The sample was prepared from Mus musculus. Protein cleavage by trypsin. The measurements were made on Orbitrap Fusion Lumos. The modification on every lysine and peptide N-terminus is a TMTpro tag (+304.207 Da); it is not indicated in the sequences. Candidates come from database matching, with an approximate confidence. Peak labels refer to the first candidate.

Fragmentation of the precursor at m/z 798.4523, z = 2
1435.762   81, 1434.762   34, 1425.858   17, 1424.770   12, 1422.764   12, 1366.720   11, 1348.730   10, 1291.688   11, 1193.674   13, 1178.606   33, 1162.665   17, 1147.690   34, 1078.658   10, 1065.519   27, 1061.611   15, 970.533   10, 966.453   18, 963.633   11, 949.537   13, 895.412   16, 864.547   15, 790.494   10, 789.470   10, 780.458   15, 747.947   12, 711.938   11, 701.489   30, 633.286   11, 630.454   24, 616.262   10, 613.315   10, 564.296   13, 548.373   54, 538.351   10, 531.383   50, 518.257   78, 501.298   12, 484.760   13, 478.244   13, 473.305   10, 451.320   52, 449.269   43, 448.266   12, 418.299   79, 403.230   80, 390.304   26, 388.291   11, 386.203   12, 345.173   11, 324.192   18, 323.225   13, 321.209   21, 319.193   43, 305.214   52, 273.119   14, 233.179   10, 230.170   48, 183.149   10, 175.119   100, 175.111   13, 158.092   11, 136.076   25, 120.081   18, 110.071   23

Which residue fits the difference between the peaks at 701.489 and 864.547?
The gap is 163.058, which matches tyrosine (Y), residue mass 163.063.

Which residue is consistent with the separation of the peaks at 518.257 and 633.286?
The observed gap, 115.029, agrees with the residue mass of aspartate (D), 115.027.

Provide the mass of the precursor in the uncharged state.
It is 1594.890 Da, since (m/z − 1.00728) × 2 gives that value.

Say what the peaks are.
175.119,y1 +R
403.230,y3 +LD
518.257,y4 +D
633.286,y5 +D
895.412,y7 +YV
966.453,y8 +A
1065.519,y9 +V
1178.606,y10 +I
418.299,b1 +L
531.383,b2 +I
630.454,b3 +V
701.489,b4 +A
864.547,b5 +Y
1193.674,b8 +VDD
158.092,y1-NH3
273.119,y2-NH3
386.203,y3-NH3
616.262,y5-NH3
390.304,a1
136.076,Imm-Y
305.214,cleaved tag

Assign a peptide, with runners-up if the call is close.
LIVAYVDDLDR
Estimated probability: 99%

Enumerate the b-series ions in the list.
b1, b2, b3, b4, b5 and b8.

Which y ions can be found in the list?
y1, y3, y4, y5, y7, y8, y9 and y10.

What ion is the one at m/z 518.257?
The ion at m/z 518.257 is y4, corresponding to the last 4 residues (DLDR), charge 1+.

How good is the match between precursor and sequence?
Computed m/z 798.4518, giving +0.6 ppm error.